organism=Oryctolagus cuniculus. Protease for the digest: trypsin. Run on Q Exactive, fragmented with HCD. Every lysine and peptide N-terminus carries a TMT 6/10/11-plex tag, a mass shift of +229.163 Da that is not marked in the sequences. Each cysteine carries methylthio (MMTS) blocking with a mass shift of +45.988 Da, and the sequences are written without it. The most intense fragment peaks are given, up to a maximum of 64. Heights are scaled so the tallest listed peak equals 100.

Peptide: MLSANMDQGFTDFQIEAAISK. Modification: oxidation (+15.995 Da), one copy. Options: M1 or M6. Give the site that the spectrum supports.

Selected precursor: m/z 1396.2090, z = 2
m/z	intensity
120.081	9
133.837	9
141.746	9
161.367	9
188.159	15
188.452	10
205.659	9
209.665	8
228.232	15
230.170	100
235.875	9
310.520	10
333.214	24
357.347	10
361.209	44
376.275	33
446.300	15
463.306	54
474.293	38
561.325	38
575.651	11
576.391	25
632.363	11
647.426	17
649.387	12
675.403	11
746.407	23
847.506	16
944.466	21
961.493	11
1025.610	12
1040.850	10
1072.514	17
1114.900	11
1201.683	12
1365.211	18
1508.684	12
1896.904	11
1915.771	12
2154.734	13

It is on M6, making the peptide MLSANM[Oxidation]DQGFTDFQIEAAISK. Evidence: b1 at 361.209, b2 at 474.293 and b3 at 561.325. Fits M6. Does not fit M1.

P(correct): 99%
Peaks accounted for:
376.275,y1
463.306,y2
576.391,y3
647.426,y4
847.506,y6
361.209,b1
474.293,b2
561.325,b3
632.363,b4
746.407,b5
944.466,b7-64
333.214,a1
446.300,a2
120.081,Imm-F
230.170,intact tag